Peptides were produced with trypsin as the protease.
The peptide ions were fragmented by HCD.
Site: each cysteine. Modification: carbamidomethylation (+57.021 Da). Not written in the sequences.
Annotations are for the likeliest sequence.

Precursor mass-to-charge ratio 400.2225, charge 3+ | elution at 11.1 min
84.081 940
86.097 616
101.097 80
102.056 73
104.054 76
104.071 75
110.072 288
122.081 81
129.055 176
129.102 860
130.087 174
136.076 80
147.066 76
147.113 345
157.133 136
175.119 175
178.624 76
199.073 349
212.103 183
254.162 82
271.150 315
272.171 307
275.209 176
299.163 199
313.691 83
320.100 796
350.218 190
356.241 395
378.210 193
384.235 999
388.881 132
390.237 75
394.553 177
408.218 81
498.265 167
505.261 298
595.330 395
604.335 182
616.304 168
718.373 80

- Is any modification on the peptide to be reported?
  The answer is no.

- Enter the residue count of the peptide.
  10 amino acid residues.

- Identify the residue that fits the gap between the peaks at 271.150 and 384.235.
  The spacing of 113.085 matches leucine or isoleucine (L/I), whose residue mass is 113.084.

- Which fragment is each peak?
  m/z 84.081: immonium K-NH3
m/z 86.097: immonium L/I
m/z 129.102: y1-H2O
m/z 130.087: y1-NH3
m/z 147.113: y1
m/z 212.103: internal PN
m/z 271.150: b2
m/z 275.209: y2
m/z 356.241: a3
m/z 384.235: b3
m/z 390.237: y3
m/z 394.553: prec-NH3+++
m/z 408.218: y7++
m/z 505.261: y4
m/z 595.330: b5
m/z 604.335: y5
m/z 718.373: y6

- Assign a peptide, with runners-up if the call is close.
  {"RNIPNVDDKK": "very strong, 99%"}

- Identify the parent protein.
  Max-binding protein MNT (MNT, Q99583), residues 245 to 254.